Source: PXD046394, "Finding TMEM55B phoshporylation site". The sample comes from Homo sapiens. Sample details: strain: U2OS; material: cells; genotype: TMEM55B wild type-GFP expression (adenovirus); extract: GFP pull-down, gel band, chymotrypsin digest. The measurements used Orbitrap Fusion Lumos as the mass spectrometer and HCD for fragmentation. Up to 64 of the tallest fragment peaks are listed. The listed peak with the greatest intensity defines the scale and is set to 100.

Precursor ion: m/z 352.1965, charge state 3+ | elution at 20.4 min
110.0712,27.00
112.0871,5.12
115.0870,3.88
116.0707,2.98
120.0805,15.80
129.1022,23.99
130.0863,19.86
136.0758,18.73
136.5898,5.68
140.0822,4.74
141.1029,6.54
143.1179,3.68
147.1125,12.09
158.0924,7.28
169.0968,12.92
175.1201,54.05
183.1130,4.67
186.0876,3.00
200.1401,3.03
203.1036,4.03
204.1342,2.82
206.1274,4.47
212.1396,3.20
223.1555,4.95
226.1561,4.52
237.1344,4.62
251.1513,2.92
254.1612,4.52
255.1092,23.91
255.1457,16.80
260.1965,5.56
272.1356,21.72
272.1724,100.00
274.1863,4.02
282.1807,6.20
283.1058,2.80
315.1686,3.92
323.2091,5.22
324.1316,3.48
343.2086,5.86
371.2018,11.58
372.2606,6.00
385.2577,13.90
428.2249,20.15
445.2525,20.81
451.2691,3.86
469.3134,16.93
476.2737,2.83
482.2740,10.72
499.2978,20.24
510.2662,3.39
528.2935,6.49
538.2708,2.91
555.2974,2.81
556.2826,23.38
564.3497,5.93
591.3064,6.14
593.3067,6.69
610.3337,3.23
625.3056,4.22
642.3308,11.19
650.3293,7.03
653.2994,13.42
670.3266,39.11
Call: DRVGQNLPR (99%)
Modified residues: none
Formula: C43H75N17O14
Theoretical neutral mass: 1053.5679 Da
Explained intensity: 57%
Organism: Homo sapiens
Neutral mass: 1053.568 Da
Matched peaks: 175.1201: y1 | 272.1724: y2 | 136.5898: y2^2+ | 385.2577: y3 | 499.2978: y4 | 272.1356: b2 | 371.2018: b3 | 428.2249: b4 | 556.2826: b5 | 670.3266: b6 | 158.0924: y1-NH3 | 254.1612: y2-H2O | 255.1457: y2-NH3 | 482.2740: y4-NH3 | 610.3337: y5-NH3 | 255.1092: b2-NH3 | 538.2708: b5-H2O | 653.2994: b6-NH3 | 343.2086: a3 | 642.3308: a6 | 186.0876: GQ internal | 112.0871: imm R-NH3